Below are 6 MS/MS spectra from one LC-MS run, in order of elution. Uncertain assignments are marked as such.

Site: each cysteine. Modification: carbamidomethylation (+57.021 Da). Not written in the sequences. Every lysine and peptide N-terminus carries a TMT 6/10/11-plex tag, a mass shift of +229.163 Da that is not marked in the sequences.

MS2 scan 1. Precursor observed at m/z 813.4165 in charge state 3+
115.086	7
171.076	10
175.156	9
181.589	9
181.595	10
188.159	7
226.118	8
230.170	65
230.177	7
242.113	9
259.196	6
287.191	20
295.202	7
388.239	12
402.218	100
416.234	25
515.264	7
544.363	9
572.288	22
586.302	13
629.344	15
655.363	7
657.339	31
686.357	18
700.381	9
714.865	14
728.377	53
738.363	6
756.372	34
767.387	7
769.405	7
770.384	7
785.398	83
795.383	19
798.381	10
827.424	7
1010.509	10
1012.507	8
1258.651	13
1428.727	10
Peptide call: GEP(ox)GAAGPQGP(ox)P(ox)GPSGEEGKR, moderate
Neutral mass: 2437.228 Da
Peak labels: int(P(ox)G) 171.08, int(PQ) 226.12, tag ion 230.17, int(P(ox)GA) 242.11, a1 259.20, b1 287.19, y3++ 295.20, a2 388.24, b2 416.23, b4 586.30, a5 629.34, b5 657.34, y11++ 686.36, a6 700.38, y12++ 714.87, b6 728.38, b7-H2O 767.39, y13-NH3++ 770.38, b7 785.40, y14++ 827.42, b9 1010.51, y10 1258.65, y12 1428.73

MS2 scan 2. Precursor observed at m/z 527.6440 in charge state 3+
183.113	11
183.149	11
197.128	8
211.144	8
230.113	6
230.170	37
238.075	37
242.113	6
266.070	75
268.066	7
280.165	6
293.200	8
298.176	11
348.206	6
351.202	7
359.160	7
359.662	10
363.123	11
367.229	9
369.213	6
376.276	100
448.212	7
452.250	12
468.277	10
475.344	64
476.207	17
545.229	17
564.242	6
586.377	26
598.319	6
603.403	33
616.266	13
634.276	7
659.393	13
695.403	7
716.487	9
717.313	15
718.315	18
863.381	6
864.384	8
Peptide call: HTLNQVDS(-h2o)VK, weak; or HTLNQVD(-h2o)SVK, very weak
Neutral mass: 1579.910 Da
Peak labels, taking the likeliest candidate: tag ion 230.17, b4++ 348.21, b1 367.23, y1 376.28, b2 468.28, y2 475.34, y4 659.39, b4 695.40

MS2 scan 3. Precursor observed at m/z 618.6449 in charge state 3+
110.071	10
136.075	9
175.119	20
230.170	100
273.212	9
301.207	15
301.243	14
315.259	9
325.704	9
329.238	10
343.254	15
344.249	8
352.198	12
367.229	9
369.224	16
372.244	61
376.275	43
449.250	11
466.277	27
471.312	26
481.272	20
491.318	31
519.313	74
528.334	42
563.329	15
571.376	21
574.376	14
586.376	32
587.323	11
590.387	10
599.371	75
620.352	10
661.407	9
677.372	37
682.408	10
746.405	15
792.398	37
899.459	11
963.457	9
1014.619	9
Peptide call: LQGAM(ox)CGVN(deam)GGPPPPR, very strong
Bonds covered: 13 of 15; Neutral mass: 1852.913 Da
Peak labels: y1 175.12, tag ion 230.17, a1 315.26, b1 343.25, y3-NH3 352.20, y3 369.22, y4-NH3 449.25, y4 466.28, b2 471.31, b3 528.33, y5 563.33, a4 571.38, b4 599.37, y6 620.35, y7 677.37, b5-CH4SO 682.41, b5 746.41, y8 792.40, b7-CH4SO 899.46, b7 963.46

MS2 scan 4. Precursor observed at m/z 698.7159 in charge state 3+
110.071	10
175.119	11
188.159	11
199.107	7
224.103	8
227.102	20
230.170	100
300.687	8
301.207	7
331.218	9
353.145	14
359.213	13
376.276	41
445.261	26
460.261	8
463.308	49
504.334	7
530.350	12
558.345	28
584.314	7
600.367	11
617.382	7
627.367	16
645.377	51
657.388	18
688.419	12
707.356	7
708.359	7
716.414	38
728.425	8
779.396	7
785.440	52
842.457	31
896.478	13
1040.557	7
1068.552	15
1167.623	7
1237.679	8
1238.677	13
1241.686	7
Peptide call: AGSISAS(-h2o)GPELQGAGHSK, moderate; or AGSISASGPE(-h2o)LQGAGHSK, very weak
Neutral mass: 2093.126 Da
Peak labels, taking the likeliest candidate: imm. H 110.07, int(PE-CO) 199.11, int(S(-h2o)GP) 224.10, int(PE) 227.10, tag ion 230.17, y3++ 300.69, b1 301.21, int(S(-h2o)GPE) 353.15, y1 376.28, b3 445.26, y2 463.31, a4 530.35, b4 558.35, y3 600.37, a5 617.38, b5-H2O 627.37, b5 645.38, y4 657.39, a6 688.42, b6 716.41, y5 728.43, b7 785.44, b8 842.46, y7-NH3 896.48, a10 1040.56, b10 1068.55

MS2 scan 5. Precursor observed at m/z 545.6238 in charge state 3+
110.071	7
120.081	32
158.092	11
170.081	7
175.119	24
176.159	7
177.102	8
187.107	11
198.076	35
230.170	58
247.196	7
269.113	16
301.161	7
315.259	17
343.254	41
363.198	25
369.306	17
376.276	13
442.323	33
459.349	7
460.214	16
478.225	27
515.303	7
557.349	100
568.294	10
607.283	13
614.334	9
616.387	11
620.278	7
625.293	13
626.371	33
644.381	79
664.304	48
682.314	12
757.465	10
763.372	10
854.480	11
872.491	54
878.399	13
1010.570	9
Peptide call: none found
Neutral mass: 1633.850 Da

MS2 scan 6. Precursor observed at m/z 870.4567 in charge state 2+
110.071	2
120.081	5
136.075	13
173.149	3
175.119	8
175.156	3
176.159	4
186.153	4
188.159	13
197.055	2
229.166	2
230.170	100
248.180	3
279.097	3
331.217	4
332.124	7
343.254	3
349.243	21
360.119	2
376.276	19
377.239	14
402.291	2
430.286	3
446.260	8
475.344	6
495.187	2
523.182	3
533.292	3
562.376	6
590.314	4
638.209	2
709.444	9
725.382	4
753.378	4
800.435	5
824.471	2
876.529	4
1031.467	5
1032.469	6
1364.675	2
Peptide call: FS(-h2o)SGYYDFSVK, moderate; or FSS(-h2o)GYYDFSVK, very weak
Neutral mass: 1738.899 Da
Peak labels, taking the likeliest candidate: imm. F 120.08, imm. Y 136.08, tag ion 230.17, a1 349.24, y1 376.28, b1 377.24, b2 446.26, y2 475.34, b3 533.29, y3 562.38, b4 590.31, y4 709.44, a5 725.38, b5 753.38, y5 824.47, b7 1031.47

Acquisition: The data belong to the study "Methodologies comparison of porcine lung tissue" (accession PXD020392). Biological source: Sus scrofa domesticus. The study compares lung proteomes of control pigs and pigs that breathed hydrogen sulfide, using this as a test case for MS2, SPS-MS3 and real-time-search MS3 acquisition of TMT-labelled peptides. All conditions are pooled in one TMT 11-plex, so each run holds a mix of control and H2S samples and differs only in acquisition method. Recorded for this sample: material: lung tissue; tmt mix: control and hydrogen sulfide inhalation lung samples; fraction: fraction 4. enzyme=trypsin. Acquisition details: instrument Orbitrap Fusion Lumos, fragmentation HCD.